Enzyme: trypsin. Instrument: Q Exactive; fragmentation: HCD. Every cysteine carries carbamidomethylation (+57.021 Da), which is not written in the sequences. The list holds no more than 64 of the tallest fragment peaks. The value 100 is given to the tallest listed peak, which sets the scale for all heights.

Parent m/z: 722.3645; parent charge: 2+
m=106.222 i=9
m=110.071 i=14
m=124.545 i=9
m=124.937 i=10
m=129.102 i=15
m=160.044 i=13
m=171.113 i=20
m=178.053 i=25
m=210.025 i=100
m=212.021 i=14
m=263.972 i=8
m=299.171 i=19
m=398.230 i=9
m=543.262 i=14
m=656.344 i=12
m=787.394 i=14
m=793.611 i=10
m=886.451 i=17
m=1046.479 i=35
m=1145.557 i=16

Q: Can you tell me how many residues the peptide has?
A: 13 residues long.

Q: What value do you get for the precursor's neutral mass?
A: 1442.714 Da, found by subtracting 1.00728 from the m/z and multiplying the difference by 2.

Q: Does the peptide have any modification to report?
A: No.

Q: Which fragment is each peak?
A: {"y9": 1046.48, "b2": 171.11, "b3": 299.17, "y8": 886.45, "y10": 1145.56, "y7": 787.39, "y5": 543.26, "imm(H)": 110.07, "y6": 656.34}

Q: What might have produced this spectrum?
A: IGQVCVMIHSGSR
Chance of being right: 99%

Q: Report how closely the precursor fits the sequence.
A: m/z (calc) = 722.3634; error = +1.5 ppm.

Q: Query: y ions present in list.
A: y5, y6, y7, y8, y9 and y10.

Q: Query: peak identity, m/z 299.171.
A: What appears at m/z 299.171 is b3, namely the first 3 residues (IGQ), charge 1+.